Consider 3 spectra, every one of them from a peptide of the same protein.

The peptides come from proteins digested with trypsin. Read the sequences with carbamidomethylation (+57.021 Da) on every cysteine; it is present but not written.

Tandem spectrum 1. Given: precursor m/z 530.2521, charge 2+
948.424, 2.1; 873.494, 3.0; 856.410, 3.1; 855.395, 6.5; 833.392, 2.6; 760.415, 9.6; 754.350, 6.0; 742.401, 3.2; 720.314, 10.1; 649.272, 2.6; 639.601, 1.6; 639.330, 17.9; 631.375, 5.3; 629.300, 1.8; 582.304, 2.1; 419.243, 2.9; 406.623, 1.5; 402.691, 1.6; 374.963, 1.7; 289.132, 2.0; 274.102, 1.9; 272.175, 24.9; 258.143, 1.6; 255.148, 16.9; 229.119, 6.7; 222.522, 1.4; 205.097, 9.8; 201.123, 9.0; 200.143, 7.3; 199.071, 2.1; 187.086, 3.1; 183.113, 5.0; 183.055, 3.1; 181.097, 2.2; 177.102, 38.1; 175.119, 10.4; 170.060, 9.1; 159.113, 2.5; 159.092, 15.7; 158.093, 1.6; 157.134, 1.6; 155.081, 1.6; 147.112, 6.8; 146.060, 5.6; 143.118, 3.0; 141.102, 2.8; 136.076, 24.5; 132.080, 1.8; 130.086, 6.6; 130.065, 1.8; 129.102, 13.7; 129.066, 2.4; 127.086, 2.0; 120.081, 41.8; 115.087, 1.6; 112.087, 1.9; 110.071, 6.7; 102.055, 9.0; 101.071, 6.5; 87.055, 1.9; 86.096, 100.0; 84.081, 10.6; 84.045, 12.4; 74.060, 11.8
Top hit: GFTDGYLMR
Reliability: 0.99
Annotation: L/I immonium at 86.096; F immonium at 120.081; a2 at 177.102; Y immonium at 136.076; y5 at 639.330; T immonium at 74.060; y1 at 175.119; b2 at 205.097; y7 at 855.395; b2-H2O at 187.086; y3 at 419.243; y4 at 582.304; y2-NH3 at 289.132; internal TDG at 274.102; R-NH3 immonium at 112.087; y1-NH3 at 158.093

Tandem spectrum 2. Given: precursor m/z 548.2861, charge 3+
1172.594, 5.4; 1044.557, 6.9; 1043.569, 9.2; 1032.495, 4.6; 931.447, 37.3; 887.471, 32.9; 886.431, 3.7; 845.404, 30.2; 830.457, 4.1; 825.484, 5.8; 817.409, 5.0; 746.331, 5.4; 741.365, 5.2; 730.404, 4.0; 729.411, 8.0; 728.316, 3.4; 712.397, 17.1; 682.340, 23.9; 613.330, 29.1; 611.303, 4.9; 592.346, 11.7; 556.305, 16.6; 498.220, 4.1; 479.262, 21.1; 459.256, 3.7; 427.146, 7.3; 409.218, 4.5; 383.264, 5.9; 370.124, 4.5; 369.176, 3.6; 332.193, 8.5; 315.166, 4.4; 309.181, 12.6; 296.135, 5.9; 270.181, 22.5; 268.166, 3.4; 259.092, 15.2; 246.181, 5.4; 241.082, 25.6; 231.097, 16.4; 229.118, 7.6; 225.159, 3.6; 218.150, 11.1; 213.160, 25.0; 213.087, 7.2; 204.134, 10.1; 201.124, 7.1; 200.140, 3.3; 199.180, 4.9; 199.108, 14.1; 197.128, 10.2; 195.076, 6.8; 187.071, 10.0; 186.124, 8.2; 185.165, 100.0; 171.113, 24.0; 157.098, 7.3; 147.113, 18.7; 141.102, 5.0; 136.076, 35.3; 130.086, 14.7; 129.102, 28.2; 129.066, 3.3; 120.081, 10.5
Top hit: LVEEEGVGTHIFNAK
Reliability: 0.99
Annotation: a2 at 185.165; y8 at 887.471; y1-H2O at 129.102; b2 at 213.160; y4 at 479.262; y1 at 147.113; y1-NH3 at 130.086; y5 at 592.346; y2 at 218.150; F immonium at 120.081; y10 at 1043.569; y3 at 332.193; y6 at 729.411; y2-NH3 at 201.124; internal GTH at 296.135; y11 at 1172.594; internal GTHI at 409.218; y3-NH3 at 315.166; y7 at 830.457; y2-H2O at 200.140
Probably co-isolated: GVLLVGPPGTGK, 2+, precursor 547.83. Ions: b2 at 157.098; y2 at 204.134; b3 at 270.181; b4 at 383.264; y5 at 459.256; y6 at 556.305; y7 at 613.330; y8 at 712.397; y9 at 825.484

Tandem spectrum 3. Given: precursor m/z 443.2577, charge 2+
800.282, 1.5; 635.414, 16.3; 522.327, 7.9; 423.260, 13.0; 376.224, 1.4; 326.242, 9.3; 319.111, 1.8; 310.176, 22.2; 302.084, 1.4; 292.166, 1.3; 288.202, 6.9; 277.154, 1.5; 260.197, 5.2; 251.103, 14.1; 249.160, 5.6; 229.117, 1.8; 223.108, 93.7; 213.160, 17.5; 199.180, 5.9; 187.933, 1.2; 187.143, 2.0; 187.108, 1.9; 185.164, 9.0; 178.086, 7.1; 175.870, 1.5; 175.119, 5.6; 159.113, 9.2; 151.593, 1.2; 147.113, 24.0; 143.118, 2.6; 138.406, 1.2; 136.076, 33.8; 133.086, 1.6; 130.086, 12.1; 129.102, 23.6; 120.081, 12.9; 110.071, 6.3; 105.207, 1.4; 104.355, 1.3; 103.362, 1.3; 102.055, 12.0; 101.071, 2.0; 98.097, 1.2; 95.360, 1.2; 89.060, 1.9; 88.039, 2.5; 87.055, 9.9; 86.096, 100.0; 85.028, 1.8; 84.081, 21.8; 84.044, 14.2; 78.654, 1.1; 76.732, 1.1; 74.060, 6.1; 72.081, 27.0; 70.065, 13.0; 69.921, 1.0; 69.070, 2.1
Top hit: SYLVLYK
Reliability: 0.98
Annotation: L/I immonium at 86.096; a2 at 223.108; Y immonium at 136.076; V immonium at 72.081; y1 at 147.113; y1-H2O at 129.102; y2 at 310.176; K-NH3 immonium at 84.081; internal LV at 213.160; y5 at 635.414; b2 at 251.103; y3 at 423.260; y1-NH3 at 130.086; internal LVL at 326.242; internal LV-CO at 185.164; y4 at 522.327; internal YL-CO at 249.160; internal YL at 277.154; internal YLV at 376.224; y2-H2O at 292.166

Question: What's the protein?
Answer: tRNA hydroxylation protein P (trhP, P56113, Helicobacter pylori).

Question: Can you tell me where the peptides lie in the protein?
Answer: LVEEEGVGTHIFNAK (217-231), GFTDGYLMR (298-306), SYLVLYK (378-384).

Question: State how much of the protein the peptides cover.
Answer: They account for 31 of the protein's 422 residues (7%).